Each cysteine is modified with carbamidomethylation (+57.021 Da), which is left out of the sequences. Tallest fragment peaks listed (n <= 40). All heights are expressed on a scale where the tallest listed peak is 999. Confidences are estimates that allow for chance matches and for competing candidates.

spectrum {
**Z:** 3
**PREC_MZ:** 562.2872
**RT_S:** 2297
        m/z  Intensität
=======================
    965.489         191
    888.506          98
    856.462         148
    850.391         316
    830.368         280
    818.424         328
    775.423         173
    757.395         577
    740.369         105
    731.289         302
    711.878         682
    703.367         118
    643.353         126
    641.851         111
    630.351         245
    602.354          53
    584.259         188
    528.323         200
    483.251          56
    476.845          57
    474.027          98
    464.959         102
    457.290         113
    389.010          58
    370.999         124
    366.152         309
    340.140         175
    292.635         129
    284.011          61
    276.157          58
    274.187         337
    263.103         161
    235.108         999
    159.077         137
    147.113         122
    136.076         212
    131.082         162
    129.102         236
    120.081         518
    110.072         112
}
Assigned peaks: 147.113 -> y1+ +K | 276.157 -> y2+ +E | 775.423 -> y6+ | 888.506 -> y7+ +L | 630.351 -> y10++ +NEK | 711.878 -> y11++ +Y | 263.103 -> b2+ +DF | 129.102 -> y1-H2O+ | 703.367 -> y11-NH3++ | 235.108 -> a2+ | 120.081 -> F immonium | 136.076 -> Y immonium
Rank 1: DFYNEKLEEIKEK (confidence 99%)
Elemental formula: C76H117N17O26; Calculated mass: 1683.8356 Da; Mass error: +2.5 ppm; Intensity explained: 42%; Bond coverage: 6 of 12; Protein's organism: Homo sapiens; Observed mass: 1683.840 Da

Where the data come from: The sample was obtained from Homo sapiens. Digested with trypsin. The peptide ions were fragmented by HCD.